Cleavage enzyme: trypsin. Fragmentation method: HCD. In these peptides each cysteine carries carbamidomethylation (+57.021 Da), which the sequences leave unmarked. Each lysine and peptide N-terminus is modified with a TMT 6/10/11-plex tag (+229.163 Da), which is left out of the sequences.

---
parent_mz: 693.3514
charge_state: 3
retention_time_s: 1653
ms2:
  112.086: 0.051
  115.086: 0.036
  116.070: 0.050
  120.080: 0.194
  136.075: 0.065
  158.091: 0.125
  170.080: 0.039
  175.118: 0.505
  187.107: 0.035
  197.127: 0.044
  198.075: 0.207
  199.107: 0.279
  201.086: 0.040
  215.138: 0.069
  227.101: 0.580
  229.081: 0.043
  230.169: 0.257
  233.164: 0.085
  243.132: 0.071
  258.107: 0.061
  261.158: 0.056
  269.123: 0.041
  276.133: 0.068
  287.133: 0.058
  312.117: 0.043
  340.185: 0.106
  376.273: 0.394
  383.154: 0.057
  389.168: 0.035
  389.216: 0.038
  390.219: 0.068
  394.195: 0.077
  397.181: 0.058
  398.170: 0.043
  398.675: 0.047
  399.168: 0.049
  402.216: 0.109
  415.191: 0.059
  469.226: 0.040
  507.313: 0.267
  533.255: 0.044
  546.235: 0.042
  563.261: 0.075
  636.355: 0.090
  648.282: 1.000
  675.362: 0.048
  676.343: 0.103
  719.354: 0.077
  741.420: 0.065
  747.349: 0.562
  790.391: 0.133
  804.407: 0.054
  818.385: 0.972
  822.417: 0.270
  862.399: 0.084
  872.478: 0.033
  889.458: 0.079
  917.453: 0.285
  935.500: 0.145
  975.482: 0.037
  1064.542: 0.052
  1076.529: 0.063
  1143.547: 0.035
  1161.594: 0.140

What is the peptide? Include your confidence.
GDMDVAVPEIEGEMK
Estimated probability: 0.99

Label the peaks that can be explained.
y(1)+ 376.273, y(2)+ 507.313, y(3)+ 636.355, y(5)+ 822.417, y(6)+ 935.500, y(7)+ 1064.542, y(8)+ 1161.594, b(2)+ 402.216, b(3)+ 533.255, b(4)+ 648.282, b(5)+ 747.349, b(6)+ 818.385, b(7)+ 917.453, b(9)+ 1143.547, y(4)-H2O+ 675.362, y(4)-NH3+ 676.343, y(5)-H2O+ 804.407, a(5)+ 719.354, a(6)+ 790.391, a(7)+ 889.458, int VP 197.127, int PE-CO 199.107, int EI-CO 215.138, int PE 227.101, int EI 243.132, int PEI 340.185, int PEIE 469.226, intact tag 230.169

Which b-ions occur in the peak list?
b2, b3, b4, b5, b6, b7 and b9.

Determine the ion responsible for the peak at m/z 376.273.
That peak, m/z 376.273, is y(1)+: the last residue (K), charge 1+.